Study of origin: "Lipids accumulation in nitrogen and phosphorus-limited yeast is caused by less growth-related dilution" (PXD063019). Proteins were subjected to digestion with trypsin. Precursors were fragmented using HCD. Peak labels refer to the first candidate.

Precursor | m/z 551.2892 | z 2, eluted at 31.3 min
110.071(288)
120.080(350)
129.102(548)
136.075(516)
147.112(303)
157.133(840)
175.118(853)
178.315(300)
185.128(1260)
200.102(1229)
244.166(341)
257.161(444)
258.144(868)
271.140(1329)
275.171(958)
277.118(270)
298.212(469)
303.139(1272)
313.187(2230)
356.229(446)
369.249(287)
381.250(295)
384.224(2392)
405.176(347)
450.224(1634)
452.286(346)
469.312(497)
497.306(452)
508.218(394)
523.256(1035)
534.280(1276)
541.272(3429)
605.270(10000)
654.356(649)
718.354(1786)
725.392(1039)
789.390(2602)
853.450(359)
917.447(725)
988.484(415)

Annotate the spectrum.
157.133 [a2] | 175.118 [y1] | 185.128 [b2] | 200.102 [internal-AQ] | 271.140 [y5-CH4SO^2] | 303.139 [y5^2] | 313.187 [b3] | 356.229 [a4] | 384.224 [b4] | 450.224 [y8-H2O^2] | 469.312 [a5] | 497.306 [b5] | 508.218 [y4] | 541.272 [y5-CH4SO] | 605.270 [y5] | 654.356 [y6-CH4SO] | 718.354 [y6] | 725.392 [y7-CH4SO] | 789.390 [y7] | 853.450 [y8-CH4SO] | 917.447 [y8] | 988.484 [y9]

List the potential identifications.
IAQALPGM[Oxidation]ER
Chance of being right: 99%
Not ruled out: none close

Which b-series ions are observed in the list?
b2, b3, b4 and b5.

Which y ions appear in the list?
y1, y4, y5, y6, y7, y8 and y9.

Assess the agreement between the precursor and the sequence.
The calculated m/z is 551.2897, so the error is -0.9 ppm.

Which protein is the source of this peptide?
RAS small monomeric GTPase Rab6 (Rt10032_c08g3525, A0A511KGL5, Rhodotorula toruloides), residues 257 to 266 (not unique: other genes encoding it, 2).